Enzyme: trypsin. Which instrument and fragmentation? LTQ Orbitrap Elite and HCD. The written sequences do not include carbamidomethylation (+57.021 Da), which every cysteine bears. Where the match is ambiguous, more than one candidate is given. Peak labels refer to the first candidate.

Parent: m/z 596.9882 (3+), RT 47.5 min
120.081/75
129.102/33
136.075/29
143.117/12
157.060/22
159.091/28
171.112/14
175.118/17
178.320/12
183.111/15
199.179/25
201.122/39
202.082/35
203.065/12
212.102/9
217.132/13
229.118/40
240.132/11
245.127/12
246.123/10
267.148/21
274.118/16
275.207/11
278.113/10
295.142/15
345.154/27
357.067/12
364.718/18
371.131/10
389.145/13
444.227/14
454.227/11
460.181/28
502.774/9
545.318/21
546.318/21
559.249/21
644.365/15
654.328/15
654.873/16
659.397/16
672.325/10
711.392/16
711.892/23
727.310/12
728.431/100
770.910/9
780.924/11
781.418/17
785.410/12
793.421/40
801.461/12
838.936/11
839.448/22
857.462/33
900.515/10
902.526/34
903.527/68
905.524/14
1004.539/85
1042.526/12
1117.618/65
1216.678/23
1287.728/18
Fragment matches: y2 = 275.207 | y6 = 728.431 | y6^2 = 364.718 | y7 = 857.462 | y8 = 1004.539 | y8^2 = 502.774 | y9 = 1117.618 | y10 = 1216.678 | y11 = 1287.728 | y11^2 = 644.365 | y13^2 = 780.924 | b2 = 229.118 | b6 = 672.325 | b7 = 785.410 | y1-H2O = 129.102 | y6-NH3 = 711.392 | y7-H2O = 839.448 | b6-H2O = 654.328 | a2 = 201.122 | internal AV-CO = 143.117 | internal AV = 171.112 | internal DS = 203.065 | internal SW-CO = 246.123 | internal SW = 274.118 | internal SWA = 345.154 | internal DSW-H2O = 371.131 | internal DSW = 389.145 | internal SWAV = 444.227 | internal PENL = 454.227 | internal DSWA = 460.181 | imm F = 120.081 | imm W = 159.091
ID: IDSWAVLFEPENLKK [fairly high, 95%]
Modifications: none; Calculated monoisotopic mass: 1787.9458 Da; Matched intensity: 58%; Bonds covered: 8 of 14; Neutral mass: 1787.943 Da; Stretches of unproven order: I1-D2, S3-W4, P10-L13